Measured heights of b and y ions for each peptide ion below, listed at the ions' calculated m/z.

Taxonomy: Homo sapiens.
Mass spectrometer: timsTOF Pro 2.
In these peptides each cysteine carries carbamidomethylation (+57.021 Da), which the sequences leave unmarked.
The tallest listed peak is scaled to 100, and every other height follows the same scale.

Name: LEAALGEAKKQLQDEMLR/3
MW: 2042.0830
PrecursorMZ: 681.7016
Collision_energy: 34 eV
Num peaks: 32
243.134 53 b2
314.171 61 b3
385.208 46 b4
419.243 68 y3
442.248 7 b9++
498.292 6 b5
548.286 41 y4
555.314 35 b6
570.325 30 b11++
580.808 25 y9++
644.856 30 y10++
663.313 33 y5
680.374 20 y11++
684.356 19 b7
744.896 6 y12++
755.393 22 b8
773.406 54 y13++
791.372 35 y6
829.948 100 y14++
865.467 34 y15++
878.451 38 b16++
883.488 13 b9
900.985 61 y16++
904.456 20 y7
965.507 14 y17++
1011.583 52 b10
1032.514 17 y8
1139.642 16 b11
1160.609 33 y9
1288.704 6 y10
1359.741 30 y11
1545.805 7 y13

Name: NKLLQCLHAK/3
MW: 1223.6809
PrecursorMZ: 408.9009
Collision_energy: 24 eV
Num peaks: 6
355.209 63 y3
356.229 86 b3
469.313 34 b4
628.324 15 y5
756.382 100 y6
757.403 91 b6

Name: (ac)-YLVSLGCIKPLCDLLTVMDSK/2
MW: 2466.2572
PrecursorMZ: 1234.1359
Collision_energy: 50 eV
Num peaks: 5
480.212 100 y4
505.266 24 b4
906.496 26 y8
1391.691 91 y12
1519.786 26 y13

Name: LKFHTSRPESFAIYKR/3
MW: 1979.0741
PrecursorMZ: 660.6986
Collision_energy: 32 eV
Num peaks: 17
242.186 65 b2
389.255 11 b3
435.751 100 b7++
466.277 60 y3
526.314 11 b4
548.799 59 b9++
555.801 11 y9++
627.361 22 b5
633.851 96 y10++
650.398 33 y5
665.849 22 b11++
677.367 22 y11++
727.891 69 y12++
796.421 37 y13++
869.955 91 y14++
934.002 32 y15++
1110.594 60 y9

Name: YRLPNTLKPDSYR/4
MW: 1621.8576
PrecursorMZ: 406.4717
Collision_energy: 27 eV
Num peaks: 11
319.151 47 y5++
320.172 48 b2
338.182 11 y2
425.214 79 y3
433.256 24 b3
540.241 32 y4
637.294 64 y5
644.352 52 b5
745.399 100 b6
765.389 12 y6
858.483 89 b7

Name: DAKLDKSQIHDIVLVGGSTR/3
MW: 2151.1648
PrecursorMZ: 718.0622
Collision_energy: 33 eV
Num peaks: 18
315.166 33 b3
420.220 10 y4
477.242 28 y5
576.310 25 y6
577.320 44 y11++
626.320 45 b11++
682.862 19 b12++
689.394 45 y7
732.396 57 b13++
788.462 38 y8
788.938 24 b14++
805.455 32 y15++
838.473 100 b15++
886.463 32 b8
901.547 35 y9
919.510 28 y17++
1016.573 43 y10
1153.632 8 y11

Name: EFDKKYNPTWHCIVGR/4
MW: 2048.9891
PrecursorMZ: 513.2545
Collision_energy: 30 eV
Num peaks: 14
331.209 71 y3
371.195 57 y6++
444.293 91 y4
511.751 68 b8++
514.758 41 y8++
520.240 72 b4
563.285 27 y9++
604.324 100 y5
648.335 38 b5
741.382 54 y6
927.462 42 y7
1028.509 17 y8
1125.562 33 y9
1402.668 7 y11

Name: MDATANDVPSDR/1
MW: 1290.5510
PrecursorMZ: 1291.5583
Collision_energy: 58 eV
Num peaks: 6
377.178 74 y3
474.231 29 y4
573.299 100 y5
719.266 29 b7
818.335 29 b8
1045.491 34 y10

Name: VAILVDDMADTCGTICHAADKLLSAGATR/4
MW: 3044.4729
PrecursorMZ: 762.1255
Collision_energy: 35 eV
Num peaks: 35
284.197 58 b3
347.204 17 y3
397.281 36 b4
404.225 26 y4
475.262 45 y5
496.349 9 b5
516.296 36 y10++
551.814 35 y11++
562.294 62 y6
587.333 30 y12++
655.862 57 y13++
675.378 20 y7
726.403 9 b7
735.878 47 y14++
788.462 100 y8
792.420 29 y15++
842.944 33 y16++
857.444 22 b8
871.454 33 y17++
916.557 9 y9
951.470 30 y18++
972.437 8 b18++
1001.993 36 y19++
1031.584 8 y10
1043.508 31 b10
1059.507 17 y20++
1095.026 9 y21++
1102.621 36 y11
1160.546 12 y22++
1173.659 9 y12
1218.059 22 y23++
1275.573 29 y24++
1310.718 19 y13
1325.107 19 y25++
1470.748 50 y14

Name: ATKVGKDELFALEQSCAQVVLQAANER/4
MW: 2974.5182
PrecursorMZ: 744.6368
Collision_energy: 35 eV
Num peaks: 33
301.187 11 b3
304.162 26 y2
400.255 31 b4
401.214 29 y7++
418.204 13 y3
457.277 26 b5
471.766 11 b9++
489.242 46 y4
500.283 28 y9++
545.301 37 b10++
560.279 100 y5
580.819 6 b11++
585.372 33 b6
637.361 13 b12++
688.337 66 y6
701.882 23 b13++
765.912 25 b14++
801.421 15 y7
809.428 13 b15++
829.441 8 b8
889.443 26 b16++
900.490 35 y8
924.962 28 b17++
988.991 6 b18++
999.558 12 y9
1038.525 21 b19++
1089.594 11 b10
1127.617 15 y10
1144.601 16 b21++
1160.631 5 b11
1198.654 16 y11
1273.715 13 b12
1402.758 8 b13

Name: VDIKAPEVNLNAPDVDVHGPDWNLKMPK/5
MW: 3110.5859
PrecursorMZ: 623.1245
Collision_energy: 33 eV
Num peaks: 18
244.166 86 y2
328.187 29 b3
375.206 60 y3
458.757 40 y7++
503.301 39 y4
527.319 100 b5
593.308 59 y10++
661.837 68 y11++
711.372 26 y12++
730.428 57 y6
753.414 10 b7
852.483 21 b8
875.933 57 y15++
966.525 21 b9
1031.534 10 y8
1128.587 47 y9
1185.609 25 y10
1322.667 13 y11